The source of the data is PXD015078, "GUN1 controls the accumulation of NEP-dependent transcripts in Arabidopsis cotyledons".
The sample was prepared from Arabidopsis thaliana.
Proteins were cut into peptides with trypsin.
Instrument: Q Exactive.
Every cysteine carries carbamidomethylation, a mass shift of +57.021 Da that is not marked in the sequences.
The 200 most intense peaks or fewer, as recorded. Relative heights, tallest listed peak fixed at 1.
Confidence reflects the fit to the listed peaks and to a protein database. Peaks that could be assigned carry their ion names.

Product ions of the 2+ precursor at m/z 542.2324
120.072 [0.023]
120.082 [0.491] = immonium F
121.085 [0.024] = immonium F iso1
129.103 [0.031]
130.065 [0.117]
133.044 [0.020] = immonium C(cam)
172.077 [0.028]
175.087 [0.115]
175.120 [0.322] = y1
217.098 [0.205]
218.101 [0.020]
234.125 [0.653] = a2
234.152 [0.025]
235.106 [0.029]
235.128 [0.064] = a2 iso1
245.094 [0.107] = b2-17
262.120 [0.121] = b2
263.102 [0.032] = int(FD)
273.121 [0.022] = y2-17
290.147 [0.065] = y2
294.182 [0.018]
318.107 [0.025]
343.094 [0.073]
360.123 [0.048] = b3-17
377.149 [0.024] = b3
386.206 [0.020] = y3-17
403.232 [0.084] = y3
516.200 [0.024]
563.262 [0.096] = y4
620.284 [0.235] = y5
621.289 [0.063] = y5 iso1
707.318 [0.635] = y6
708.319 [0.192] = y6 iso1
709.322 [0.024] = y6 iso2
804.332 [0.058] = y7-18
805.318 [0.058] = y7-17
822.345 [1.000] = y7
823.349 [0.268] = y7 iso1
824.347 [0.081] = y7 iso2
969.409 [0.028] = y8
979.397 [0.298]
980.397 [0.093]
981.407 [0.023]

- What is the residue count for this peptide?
  The peptide has 9 residues.

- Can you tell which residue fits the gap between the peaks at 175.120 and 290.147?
  The distance between the peaks is 115.027, which fits the residue mass of aspartate (D), 115.027.

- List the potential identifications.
  NFDSGCIDR, 99%